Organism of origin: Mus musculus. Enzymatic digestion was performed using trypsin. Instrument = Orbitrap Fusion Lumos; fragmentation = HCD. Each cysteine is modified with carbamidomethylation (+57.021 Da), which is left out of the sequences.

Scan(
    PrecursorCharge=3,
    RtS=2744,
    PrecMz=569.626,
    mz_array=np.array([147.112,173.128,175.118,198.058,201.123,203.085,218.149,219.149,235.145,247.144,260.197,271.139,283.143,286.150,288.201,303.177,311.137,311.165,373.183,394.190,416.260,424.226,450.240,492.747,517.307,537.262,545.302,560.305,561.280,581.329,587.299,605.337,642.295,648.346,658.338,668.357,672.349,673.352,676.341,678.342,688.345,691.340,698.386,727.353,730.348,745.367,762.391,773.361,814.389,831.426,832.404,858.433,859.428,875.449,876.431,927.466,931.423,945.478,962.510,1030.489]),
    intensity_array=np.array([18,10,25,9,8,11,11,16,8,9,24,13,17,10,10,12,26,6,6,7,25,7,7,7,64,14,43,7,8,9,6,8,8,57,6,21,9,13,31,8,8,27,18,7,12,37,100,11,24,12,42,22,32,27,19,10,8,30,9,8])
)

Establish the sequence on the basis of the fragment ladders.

Precursor (3+) at m/z 569.626: neutral mass 1705.856 Da.

y series (read from the C-terminus; start 19.018, water plus a proton):
y1 175.118: +156.100 = R
y2 303.177: +128.059 = Q
y3 416.260: +113.083 = L/I
y4 517.307: +101.047 = T
y5 648.346: +131.039 = M
y6 762.391: +114.045 = N
y8 962.510: +200.119 = possibly L/I + S, or T + V (order not shown)
Last y ion to whole peptide (MH+): 744.35 = a gap of unknown composition

b ladder, starting at 1.007 for a proton, read from the N-terminus:
b? 587.299: +586.292 = a gap of unknown composition
b? 688.345: +101.046 = T
b? 745.367: +57.022 = G
b? 832.404: +87.037 = S
b? 945.478: +113.074 = L/I

The steps fix {586.292}TGSLNMTLQR, where a mass stands for residues that they leave open. L is written for L/I.

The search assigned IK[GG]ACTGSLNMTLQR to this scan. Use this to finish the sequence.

586.292 Da is IK[GG]AC[Carbamidomethyl], whose residues add up to 586.290.
Total: 1705.860 Da calculated, 1705.856 Da from the precursor.

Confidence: very high
Interpreted peaks:
173.128 int(SL-CO)
175.118 y1
201.123 int(SL)
286.150 y2-NH3
303.177 y2
373.183 b6²⁺
416.260 y3
517.307 y4
587.299 b4
648.346 y5
688.345 b5
727.353 b6-H2O
745.367 b6
762.391 y6
814.389 b7-H2O
832.404 b7
927.466 b8-H2O
945.478 b8
962.510 y8